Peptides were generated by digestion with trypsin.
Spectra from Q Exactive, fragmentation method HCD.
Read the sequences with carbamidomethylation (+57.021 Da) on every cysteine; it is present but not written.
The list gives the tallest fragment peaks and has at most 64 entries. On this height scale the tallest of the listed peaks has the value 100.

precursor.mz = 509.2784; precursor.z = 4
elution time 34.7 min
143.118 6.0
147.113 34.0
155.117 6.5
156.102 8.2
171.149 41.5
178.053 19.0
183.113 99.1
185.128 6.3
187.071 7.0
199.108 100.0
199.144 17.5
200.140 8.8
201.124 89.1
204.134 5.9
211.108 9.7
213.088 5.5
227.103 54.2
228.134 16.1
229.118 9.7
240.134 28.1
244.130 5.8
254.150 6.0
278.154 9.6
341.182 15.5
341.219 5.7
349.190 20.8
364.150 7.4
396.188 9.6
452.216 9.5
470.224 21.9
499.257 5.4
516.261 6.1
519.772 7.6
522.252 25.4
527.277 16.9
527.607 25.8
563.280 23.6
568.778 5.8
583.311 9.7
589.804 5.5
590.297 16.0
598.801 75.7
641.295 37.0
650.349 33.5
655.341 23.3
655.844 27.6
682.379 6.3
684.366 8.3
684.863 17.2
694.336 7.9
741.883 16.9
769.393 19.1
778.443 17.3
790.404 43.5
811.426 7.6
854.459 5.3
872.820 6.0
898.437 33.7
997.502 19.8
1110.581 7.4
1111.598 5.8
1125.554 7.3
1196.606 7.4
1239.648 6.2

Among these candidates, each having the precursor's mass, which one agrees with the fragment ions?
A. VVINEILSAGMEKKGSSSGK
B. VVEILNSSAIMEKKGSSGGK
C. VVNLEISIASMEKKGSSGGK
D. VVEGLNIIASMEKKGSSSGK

(D)
In terms of matched b and y ions, the counts are 7 for A, 3 for B, 3 for C and 12 for D.

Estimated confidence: high
Peak annotations: y12^2 = 598.801 | a2 = 171.149 | y1 = 147.113 | y7 = 650.349 | y13^2 isotope = 655.844 | y6 = 522.252 | y11^2 = 563.280 | y13^2 = 655.341 | b2 = 199.144 | y8 = 778.443 | b13-NH3^2 = 684.366 | y10^2 = 519.772 | y12 = 1196.606 | b11-NH3 = 1110.581 | y11 = 1125.554 | y2 = 204.134 | int. LNI = 341.219 | y12-H2O^2 = 589.804